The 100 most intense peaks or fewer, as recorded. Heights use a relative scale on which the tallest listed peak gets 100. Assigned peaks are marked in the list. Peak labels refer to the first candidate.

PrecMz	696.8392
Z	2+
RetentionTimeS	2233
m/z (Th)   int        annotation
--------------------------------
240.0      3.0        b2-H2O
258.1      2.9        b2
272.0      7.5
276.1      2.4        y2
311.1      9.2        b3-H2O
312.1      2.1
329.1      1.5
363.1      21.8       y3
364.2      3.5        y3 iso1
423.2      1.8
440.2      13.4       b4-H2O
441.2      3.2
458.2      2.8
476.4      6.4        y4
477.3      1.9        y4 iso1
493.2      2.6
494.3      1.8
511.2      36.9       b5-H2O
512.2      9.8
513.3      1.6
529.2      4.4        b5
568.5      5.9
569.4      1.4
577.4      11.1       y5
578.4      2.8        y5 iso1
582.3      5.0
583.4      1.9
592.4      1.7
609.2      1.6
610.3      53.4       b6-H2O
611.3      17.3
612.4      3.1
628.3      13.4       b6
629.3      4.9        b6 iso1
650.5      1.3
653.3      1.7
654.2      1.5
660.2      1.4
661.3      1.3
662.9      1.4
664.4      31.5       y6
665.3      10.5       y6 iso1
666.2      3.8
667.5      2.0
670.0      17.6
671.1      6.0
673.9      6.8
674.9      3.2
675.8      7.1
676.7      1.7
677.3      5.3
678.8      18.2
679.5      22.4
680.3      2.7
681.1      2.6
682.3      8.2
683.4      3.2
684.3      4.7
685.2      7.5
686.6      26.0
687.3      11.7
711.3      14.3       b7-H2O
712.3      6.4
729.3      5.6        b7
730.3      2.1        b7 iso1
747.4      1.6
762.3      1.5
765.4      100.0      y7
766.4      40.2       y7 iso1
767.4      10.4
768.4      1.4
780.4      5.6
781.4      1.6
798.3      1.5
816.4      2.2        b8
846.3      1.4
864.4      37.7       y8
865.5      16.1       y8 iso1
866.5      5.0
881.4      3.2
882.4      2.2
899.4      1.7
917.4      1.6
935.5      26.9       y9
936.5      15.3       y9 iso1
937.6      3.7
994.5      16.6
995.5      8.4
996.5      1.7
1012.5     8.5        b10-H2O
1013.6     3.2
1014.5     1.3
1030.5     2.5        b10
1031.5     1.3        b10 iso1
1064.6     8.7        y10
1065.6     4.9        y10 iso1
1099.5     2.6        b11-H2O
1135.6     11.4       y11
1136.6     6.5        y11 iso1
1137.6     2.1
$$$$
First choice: EQAEAVTSTISEK
Estimated probability: 0.90
Observed mass: 1391.664 Da; Peptide ends: one end was not made by the enzyme

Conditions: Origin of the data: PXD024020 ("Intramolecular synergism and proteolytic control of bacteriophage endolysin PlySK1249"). Species in the dataset: Streptococcus agalactiae FSL S3-026 and Streptococcus dysgalactiae subsp. equisimilis SK1249. Peptides were produced with trypsin as the protease. MS2 resolution: low (0.5 m/z tolerance).